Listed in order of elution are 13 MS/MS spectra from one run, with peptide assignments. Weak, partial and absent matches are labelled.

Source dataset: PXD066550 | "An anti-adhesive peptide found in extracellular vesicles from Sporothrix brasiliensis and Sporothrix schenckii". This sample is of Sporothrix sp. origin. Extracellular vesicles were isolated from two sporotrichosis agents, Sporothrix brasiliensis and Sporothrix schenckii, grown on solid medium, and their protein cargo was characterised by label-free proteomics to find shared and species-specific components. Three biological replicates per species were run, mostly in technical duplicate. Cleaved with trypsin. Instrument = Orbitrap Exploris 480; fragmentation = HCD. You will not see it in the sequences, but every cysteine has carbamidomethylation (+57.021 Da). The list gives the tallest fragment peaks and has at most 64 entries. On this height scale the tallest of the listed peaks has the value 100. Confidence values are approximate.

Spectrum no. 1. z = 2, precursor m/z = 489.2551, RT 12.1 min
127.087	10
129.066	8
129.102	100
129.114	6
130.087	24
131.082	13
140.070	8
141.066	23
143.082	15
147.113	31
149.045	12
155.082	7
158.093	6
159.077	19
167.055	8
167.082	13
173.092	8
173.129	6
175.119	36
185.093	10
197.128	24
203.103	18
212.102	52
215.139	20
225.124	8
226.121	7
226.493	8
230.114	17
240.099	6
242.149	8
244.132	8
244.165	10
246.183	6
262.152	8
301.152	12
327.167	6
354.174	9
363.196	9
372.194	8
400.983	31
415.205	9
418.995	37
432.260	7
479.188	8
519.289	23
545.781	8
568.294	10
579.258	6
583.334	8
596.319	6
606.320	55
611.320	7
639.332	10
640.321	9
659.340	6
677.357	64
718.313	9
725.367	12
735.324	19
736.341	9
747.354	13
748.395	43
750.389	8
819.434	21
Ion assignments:
175.119,y1 +R
262.152,y2 +S
606.320,y6
677.357,y7 +A
748.395,y8 +A
230.114,b2 +QT
301.152,b3 +A
158.093,y1-NH3
659.340,y7-H2O
212.102,b2-H2O
354.174,b4-H2O
129.114,imm. R
Proposed sequence: QTAAATTASR (confidence 0.75)
Observed mass: 976.496 Da

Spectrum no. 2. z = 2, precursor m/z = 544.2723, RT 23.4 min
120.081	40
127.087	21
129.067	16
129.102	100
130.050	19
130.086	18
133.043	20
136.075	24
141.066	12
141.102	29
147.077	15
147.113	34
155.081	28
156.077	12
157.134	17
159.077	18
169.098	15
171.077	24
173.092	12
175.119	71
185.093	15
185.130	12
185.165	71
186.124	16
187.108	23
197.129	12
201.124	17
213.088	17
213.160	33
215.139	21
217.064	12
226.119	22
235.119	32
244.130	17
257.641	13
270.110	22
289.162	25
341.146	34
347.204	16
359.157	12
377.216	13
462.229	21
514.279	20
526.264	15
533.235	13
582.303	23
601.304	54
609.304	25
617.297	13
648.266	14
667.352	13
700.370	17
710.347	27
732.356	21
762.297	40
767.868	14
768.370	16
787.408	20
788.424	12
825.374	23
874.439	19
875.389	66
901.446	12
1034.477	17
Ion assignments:
175.119,y1 +R
289.162,y2 +N
533.235,y4 +ED
648.266,y5 +D
762.297,y6 +N
875.389,y7 +I
213.160,b2 +VI
185.165,a2
Proposed sequence: VIINDEDNR (confidence 0.90)
PTMs: none
Calculated mass: 1086.5306 Da
Explained intensity: 22%
Observed mass: 1086.530 Da
Looks chimeric with: HPDTFCSSVSHTTR [z=3] - b2 235.119, y3 377.216, y5 601.304, y7 787.408, y8 874.439, y9 1034.477

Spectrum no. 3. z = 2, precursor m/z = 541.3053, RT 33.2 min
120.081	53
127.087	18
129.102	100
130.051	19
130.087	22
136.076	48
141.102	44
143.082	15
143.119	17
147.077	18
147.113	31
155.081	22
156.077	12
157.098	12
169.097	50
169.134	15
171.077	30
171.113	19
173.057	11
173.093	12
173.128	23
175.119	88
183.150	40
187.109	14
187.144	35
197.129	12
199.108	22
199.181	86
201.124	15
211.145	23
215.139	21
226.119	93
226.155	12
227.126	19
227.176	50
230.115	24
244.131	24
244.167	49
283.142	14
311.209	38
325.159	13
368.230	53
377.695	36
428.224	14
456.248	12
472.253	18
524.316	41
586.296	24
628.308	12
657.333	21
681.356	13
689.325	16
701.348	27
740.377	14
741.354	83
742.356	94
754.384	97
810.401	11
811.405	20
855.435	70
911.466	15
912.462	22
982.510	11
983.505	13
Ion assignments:
175.119,y1 +R
472.253,y4 +PAE
586.296,y5 +N
657.333,y6 +A
754.384,y7 +P
377.695,y7++
855.435,y8 +T
428.224,y8++
227.176,b2 +II
199.181,a2
283.142,internal PAN
Proposed sequence: IITPANPAER (confidence 0.95)
PTMs: none
Calculated mass: 1080.5928 Da
Explained intensity: 26%
Observed mass: 1080.596 Da

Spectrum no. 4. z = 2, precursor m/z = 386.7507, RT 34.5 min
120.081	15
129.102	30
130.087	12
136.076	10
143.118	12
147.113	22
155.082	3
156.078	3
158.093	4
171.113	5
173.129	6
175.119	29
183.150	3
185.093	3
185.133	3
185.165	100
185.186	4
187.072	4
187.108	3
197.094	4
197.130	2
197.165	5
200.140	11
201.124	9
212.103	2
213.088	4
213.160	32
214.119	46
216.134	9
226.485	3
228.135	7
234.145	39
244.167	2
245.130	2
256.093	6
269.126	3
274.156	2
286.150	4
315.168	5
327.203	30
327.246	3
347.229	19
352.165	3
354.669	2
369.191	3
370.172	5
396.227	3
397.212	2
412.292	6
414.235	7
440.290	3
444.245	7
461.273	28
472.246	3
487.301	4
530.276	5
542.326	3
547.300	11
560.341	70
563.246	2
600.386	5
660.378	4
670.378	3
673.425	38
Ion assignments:
147.113,y1 +K
234.145,y2 +S
347.229,y3 +I
461.273,y4 +N
560.341,y5 +V
673.425,y6 +L
213.160,b2 +VL
129.102,y1-H2O
130.087,y1-NH3
216.134,y2-H2O
444.245,y4-NH3
542.326,y5-H2O
185.165,a2
173.129,internal IS-CO
200.140,internal NI-CO
201.124,internal IS
214.119,internal VN
228.135,internal NI
315.168,internal NIS
327.203,internal LVN
414.235,internal VNIS
440.290,internal LVNI
Proposed sequence: VLVNISK (confidence 0.95)
PTMs: none
Calculated mass: 771.4854 Da
Explained intensity: 72%
Observed mass: 771.487 Da

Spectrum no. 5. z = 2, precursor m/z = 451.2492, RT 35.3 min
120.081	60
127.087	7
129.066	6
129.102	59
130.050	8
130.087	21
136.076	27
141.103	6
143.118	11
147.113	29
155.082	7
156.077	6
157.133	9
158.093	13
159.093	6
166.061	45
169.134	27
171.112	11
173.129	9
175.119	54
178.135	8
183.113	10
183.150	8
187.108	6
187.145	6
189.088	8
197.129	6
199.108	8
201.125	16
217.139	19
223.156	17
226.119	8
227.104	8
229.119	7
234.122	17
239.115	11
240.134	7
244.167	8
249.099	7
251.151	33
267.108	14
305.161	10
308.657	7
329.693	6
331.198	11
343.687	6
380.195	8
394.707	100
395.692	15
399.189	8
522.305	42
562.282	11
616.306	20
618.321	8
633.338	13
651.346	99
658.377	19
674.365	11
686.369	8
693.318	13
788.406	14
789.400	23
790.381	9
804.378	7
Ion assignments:
175.119,y1 +R
522.305,y4 +SLF
651.346,y5 +E
788.406,y6 +H
394.707,y6++
251.151,b2 +IH
380.195,b3 +E
158.093,y1-NH3
305.161,y2-NH3
633.338,y5-H2O
223.156,a2
173.129,internal SL-CO
183.113,internal SL-H2O
201.125,internal SL
239.115,internal HE-CO
249.099,internal HE-H2O
267.108,internal HE
120.081,imm. F
Proposed sequence: IHESLFR (confidence 0.55)
Observed mass: 900.484 Da

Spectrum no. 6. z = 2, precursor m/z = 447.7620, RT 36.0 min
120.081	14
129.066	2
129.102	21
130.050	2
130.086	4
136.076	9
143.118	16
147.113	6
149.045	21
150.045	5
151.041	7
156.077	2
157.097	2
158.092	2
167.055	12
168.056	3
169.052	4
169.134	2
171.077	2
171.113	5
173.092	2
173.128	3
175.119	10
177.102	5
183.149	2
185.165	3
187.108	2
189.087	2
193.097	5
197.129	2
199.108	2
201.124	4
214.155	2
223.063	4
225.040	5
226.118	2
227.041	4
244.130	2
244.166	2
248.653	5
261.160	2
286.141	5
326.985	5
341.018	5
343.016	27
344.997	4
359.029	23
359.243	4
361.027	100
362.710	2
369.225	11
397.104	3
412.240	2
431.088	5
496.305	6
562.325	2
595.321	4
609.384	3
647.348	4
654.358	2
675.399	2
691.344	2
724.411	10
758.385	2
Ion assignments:
175.119,y1 +R
359.243,y3 +AL
496.305,y4 +H
248.653,y4++
609.384,y5 +L
724.411,y6 +D
362.710,y6++
412.240,y7++ +V
171.113,b2 +AV
286.141,b3 +D
158.092,y1-NH3
143.118,a2
Proposed sequence: AVDLHALR (confidence 0.90)
PTMs: none
Calculated mass: 893.5083 Da
Explained intensity: 15%
Observed mass: 893.509 Da

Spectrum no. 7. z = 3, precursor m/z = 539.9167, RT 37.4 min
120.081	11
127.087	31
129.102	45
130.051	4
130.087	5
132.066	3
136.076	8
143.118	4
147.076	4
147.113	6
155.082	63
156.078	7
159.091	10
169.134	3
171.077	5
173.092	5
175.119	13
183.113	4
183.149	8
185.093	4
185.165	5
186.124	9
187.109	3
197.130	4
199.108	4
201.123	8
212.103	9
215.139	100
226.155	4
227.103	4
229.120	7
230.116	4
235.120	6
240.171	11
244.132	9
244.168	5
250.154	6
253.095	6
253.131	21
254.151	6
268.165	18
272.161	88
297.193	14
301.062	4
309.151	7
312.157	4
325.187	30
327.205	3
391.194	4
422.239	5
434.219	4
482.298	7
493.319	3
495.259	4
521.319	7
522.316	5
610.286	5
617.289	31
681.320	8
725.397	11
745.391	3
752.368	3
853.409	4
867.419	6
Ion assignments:
175.119,y1 +R
391.194,y3 +SE
617.289,y5 +PE
309.151,y5++
745.391,y6 +K
253.095,b2 +HD
120.081,imm. F
159.091,imm. W
Proposed sequence: HDFEGTWKPESER (confidence 0.55)
Observed mass: 1616.728 Da

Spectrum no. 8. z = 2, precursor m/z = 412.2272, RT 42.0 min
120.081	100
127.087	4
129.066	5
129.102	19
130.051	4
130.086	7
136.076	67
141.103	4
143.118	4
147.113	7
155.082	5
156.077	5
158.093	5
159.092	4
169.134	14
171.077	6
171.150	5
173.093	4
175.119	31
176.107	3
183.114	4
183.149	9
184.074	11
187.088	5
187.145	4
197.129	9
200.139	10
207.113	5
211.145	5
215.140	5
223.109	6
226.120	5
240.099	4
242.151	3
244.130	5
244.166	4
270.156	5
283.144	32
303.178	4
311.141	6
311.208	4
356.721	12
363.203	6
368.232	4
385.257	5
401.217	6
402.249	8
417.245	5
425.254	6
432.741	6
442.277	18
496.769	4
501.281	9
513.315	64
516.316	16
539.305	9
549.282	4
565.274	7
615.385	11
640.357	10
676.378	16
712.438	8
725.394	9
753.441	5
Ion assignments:
175.119,y1 +R
385.257,y3 +PI
442.277,y4 +G
513.315,y5 +A
676.378,y6 +Y
311.141,b2 +FY
158.093,y1-NH3
368.232,y3-NH3
425.254,y4-NH3
283.144,a2
127.087,internal GP-CO
129.066,internal AG
155.082,internal GP
183.149,internal PI-CO
211.145,internal PI
226.120,internal AGP
120.081,imm. F
136.076,imm. Y
Proposed sequence: FYAGPIR (confidence 0.85)
PTMs: none
Calculated mass: 822.4388 Da
Explained intensity: 55%
Observed mass: 822.440 Da

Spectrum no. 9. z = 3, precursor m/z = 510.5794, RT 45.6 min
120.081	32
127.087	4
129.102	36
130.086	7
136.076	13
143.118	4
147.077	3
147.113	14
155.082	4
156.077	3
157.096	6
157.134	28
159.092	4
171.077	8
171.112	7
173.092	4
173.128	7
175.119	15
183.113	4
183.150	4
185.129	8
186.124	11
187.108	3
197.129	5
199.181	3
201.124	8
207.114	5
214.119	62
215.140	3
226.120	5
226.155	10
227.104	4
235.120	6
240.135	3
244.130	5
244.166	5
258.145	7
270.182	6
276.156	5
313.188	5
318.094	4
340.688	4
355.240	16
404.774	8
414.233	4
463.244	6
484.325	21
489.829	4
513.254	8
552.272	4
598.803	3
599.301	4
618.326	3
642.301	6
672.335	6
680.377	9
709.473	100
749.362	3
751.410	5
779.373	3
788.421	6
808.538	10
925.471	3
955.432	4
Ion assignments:
175.119,y1 +R
513.254,y5
642.301,y6 +E
Proposed sequence: GSSLISDDLEGSHGR (confidence 0.45)
Observed mass: 1528.716 Da

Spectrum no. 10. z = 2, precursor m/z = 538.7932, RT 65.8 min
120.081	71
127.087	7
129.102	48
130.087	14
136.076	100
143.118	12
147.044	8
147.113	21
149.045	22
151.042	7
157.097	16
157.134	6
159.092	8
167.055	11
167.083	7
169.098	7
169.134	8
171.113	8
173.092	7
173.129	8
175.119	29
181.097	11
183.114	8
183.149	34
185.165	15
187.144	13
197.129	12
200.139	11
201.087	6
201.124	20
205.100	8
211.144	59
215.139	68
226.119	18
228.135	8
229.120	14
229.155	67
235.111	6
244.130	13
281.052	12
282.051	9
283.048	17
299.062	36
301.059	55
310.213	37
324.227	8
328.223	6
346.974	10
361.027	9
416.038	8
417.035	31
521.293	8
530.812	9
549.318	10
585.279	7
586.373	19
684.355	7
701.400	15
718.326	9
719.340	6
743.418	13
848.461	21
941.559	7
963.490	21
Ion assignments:
175.119,y1 +R
586.373,y5
701.400,y6 +D
848.461,y7 +F
963.490,y8 +D
229.120,b2 +ID
684.355,y6-NH3
201.124,a2
120.081,imm. F
Proposed sequence: IDFDAQVLR (confidence 0.85)
PTMs: none
Calculated mass: 1075.5662 Da
Explained intensity: 18%
Observed mass: 1075.572 Da

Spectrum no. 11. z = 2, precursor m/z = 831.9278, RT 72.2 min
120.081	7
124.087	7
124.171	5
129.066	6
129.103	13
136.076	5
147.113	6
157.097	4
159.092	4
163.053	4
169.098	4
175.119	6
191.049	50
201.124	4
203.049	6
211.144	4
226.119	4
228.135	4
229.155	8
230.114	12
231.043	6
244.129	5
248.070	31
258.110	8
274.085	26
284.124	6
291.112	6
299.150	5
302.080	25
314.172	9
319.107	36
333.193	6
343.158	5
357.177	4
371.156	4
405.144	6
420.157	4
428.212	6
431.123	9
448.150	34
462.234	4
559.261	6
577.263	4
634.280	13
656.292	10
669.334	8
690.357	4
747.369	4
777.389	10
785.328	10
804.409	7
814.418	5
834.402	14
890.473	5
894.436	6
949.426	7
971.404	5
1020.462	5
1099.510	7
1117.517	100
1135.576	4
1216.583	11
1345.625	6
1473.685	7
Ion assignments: no ion series assigned
Proposed sequence: not identified
Observed mass: 1661.841 Da

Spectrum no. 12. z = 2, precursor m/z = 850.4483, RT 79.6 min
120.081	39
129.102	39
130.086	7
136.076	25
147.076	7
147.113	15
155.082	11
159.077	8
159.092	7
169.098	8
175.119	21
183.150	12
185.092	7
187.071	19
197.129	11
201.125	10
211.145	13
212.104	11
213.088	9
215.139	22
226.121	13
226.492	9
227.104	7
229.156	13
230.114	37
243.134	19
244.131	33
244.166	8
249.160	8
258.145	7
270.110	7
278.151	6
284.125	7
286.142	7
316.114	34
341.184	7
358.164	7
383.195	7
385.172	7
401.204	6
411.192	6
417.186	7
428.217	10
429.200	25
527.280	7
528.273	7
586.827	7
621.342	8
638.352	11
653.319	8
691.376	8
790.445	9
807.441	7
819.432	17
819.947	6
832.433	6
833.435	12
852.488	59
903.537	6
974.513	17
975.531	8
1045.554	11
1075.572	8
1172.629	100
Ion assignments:
175.119,y1 +R
691.376,y7
790.445,y8 +V
903.537,y9 +I
1075.572,y11 +GD
1172.629,y12 +P
586.827,y12++
187.071,b2 +AD
316.114,b3 +E
429.200,b4 +L
528.273,b5 +V
411.192,b4-H2O
159.077,a2
401.204,a4
226.121,internal SVG-H2O
244.131,internal SVG
270.110,internal PGD
286.142,internal GDI
358.164,internal DEL
383.195,internal PGDI
Proposed sequence: ADELVPGDIVSVSVGSR (confidence 0.98)
PTMs: none
Calculated mass: 1698.8788 Da
Explained intensity: 37%
Observed mass: 1698.882 Da

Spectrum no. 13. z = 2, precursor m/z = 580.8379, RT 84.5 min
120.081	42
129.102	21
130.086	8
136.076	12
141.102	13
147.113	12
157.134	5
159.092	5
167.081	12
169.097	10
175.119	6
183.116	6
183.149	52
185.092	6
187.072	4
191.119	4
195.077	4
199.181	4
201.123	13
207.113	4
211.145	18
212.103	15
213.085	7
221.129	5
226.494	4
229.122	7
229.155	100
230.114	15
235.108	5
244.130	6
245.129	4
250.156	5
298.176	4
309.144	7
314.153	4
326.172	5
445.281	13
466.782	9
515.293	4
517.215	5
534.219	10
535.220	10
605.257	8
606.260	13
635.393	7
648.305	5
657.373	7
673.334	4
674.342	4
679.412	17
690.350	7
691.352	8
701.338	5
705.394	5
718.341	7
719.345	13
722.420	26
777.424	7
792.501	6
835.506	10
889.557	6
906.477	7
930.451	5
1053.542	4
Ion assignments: no ion series assigned
Proposed sequence: no peptide assigned
Observed mass: 1159.661 Da